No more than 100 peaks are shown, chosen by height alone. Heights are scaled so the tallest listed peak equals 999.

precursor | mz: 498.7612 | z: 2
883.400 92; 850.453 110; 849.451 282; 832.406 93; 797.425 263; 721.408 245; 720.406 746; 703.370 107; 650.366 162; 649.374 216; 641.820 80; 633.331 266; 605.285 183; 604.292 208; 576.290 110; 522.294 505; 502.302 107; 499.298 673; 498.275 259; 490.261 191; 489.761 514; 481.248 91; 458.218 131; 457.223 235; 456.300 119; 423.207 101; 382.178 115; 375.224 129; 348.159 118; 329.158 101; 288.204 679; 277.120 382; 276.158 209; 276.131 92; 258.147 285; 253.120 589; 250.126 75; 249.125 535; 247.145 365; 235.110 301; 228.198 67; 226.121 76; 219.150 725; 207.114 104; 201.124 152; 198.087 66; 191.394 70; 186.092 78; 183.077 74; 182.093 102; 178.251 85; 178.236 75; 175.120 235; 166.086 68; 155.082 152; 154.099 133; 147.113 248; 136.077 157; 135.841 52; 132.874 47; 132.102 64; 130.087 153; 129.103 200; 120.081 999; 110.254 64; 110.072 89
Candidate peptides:
1. FEAFVDIR - 99%
Mods: none; Formula: C47H69N11O13; Precursor mass error: +0.2 ppm; Intensity explained: 39%; Source protein: N-acyl-aliphatic-L-amino acid amidohydrolase (C10C5.3, Q17898); Position in protein: 265-272; Residues whose order the peaks leave open: V5-D6
Fragment annotation:
immonium F	120.08
y6	720.41
y2	288.20
a2	249.13
parent-H2O^2	489.76
b2	277.12
y7	849.45
y6 iso1	721.41
y1	175.12
y5	649.37
parent-H2O^2 iso1	490.26
b3	348.16
b5-H2O	576.29
y7 iso1	850.45
y4	502.30
a2 iso1	250.13

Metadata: Taxonomy: Caenorhabditis elegans. Sample conditions: material: whole body; genotype: wild type; treatment: Pseudomonas lurida MYb11; time: 12 h post L4 (young adult); medium: peptone-free medium plates. The protease used was trypsin. Instrument and fragmentation method: Orbitrap Fusion Lumos, HCD.